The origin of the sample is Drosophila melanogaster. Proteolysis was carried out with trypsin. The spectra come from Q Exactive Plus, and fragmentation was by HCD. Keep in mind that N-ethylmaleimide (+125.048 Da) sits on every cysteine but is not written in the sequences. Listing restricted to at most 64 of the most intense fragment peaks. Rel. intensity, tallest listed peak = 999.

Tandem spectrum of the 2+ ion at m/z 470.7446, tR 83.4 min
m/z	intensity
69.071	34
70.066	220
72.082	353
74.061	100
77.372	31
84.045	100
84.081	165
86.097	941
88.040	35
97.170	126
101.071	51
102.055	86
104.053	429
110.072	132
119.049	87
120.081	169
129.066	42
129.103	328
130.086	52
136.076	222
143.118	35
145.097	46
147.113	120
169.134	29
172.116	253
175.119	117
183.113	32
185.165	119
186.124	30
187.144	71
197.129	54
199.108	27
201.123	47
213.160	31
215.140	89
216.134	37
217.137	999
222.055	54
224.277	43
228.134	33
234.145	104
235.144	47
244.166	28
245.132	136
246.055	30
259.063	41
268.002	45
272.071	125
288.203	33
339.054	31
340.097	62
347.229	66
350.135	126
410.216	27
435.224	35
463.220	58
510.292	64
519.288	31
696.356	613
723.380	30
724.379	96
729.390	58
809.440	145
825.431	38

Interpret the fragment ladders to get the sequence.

With m/z 470.7446 and charge 2+, the precursor has a neutral mass of 939.475 Da.

y ladder, starting at 19.018 for water plus a proton, read from the C-terminus:
y1 147.113: +128.095 = K
y2 234.145: +87.032 = S
y3 347.229: +113.084 = L/I
y4 510.292: +163.063 = Y
y(n) 696.356: +186.064 = possibly W, or A + D, or E + G (order not shown)
y(n) 809.440: +113.084 = L/I
From the last y ion up to MH+: 131.04 = M

The steps fix ML[186.064 Da]YLSK, where a mass stands for residues that they leave open. L is written for L/I.

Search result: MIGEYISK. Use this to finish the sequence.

Gap 186.064 -> GE (186.064)
Peptide mass: 939.474 Da (calculated).

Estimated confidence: confident
Annotation: 84.045 = E-H2O immonium, 84.081 = K-NH3 immonium, 86.097 = L/I immonium, 102.055 = E immonium, 104.053 = M immonium, 129.103 = y1-H2O+, 130.086 = y1-NH3+, 136.076 = Y immonium, 147.113 = y1+, 183.113 = internal-IS-H2O, 201.123 = internal-IS, 216.134 = y2-H2O+, 217.137 = a2+, 234.145 = y2+, 245.132 = b2+, 347.229 = y3+, 350.135 = internal-GEY, 463.220 = internal-IGEY, 510.292 = y4+, 696.356 = y6+, 809.440 = y7+